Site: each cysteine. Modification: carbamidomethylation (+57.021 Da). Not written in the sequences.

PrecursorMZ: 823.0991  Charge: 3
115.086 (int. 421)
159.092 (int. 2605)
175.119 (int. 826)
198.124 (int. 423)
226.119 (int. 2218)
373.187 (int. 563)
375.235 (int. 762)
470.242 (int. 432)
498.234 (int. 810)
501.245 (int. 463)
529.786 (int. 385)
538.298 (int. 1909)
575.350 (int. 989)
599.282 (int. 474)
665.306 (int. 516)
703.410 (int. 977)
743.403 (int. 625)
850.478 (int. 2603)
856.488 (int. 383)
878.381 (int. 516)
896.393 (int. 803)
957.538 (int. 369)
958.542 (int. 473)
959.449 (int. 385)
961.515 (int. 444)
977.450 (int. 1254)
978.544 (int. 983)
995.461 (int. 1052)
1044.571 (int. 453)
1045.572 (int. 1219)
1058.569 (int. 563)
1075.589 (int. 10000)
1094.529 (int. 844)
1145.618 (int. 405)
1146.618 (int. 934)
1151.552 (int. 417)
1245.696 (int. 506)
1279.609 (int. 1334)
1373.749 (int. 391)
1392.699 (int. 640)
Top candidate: EGPMIHSGSVVGAGLPQFQSISLR
Match confidence: confident
Other possibilities: none
Modifications: none
Matched intensity: 78%
Backbone bonds with an ion: 14 of 23
Order taken from the database: E1-H6, S7-S9, S20-I21, S22-L23
Peak identities:
y1: 175.12
y3: 375.24
y5: 575.35
y6: 703.41
y7: 850.48
y8: 978.54
y9: 1075.59
y9++: 538.30
y11: 1245.70
y13: 1373.75
b6: 665.31
b9: 896.39
b10: 995.46
b10++: 498.23
b11: 1094.53
b12: 1151.55
b14: 1279.61
b15: 1392.70
y8-NH3: 961.52
y9-NH3: 1058.57
y9-NH3++: 529.79
b9-H2O: 878.38
b10-H2O: 977.45
int. PQ-CO: 198.12
int. PQ: 226.12
int. PQF: 373.19
int. PQFQ: 501.25

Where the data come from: The sample under study is from Homo sapiens. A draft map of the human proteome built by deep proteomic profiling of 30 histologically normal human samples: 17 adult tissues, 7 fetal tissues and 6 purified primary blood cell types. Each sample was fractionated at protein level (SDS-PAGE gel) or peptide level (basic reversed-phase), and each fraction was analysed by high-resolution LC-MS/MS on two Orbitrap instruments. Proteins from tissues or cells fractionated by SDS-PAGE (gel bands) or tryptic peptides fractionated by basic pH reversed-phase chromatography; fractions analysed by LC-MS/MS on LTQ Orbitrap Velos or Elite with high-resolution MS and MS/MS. Conditions of this sample: clinical group: histologically normal; time: adult; material: frontal cortex; extract: basic reversed-phase peptide fractionation; method: basic reversed-phase fractionation, LTQ Orbitrap Elite; fraction: 24. Digestion was done with trypsin. The experiment used HCD for fragmentation.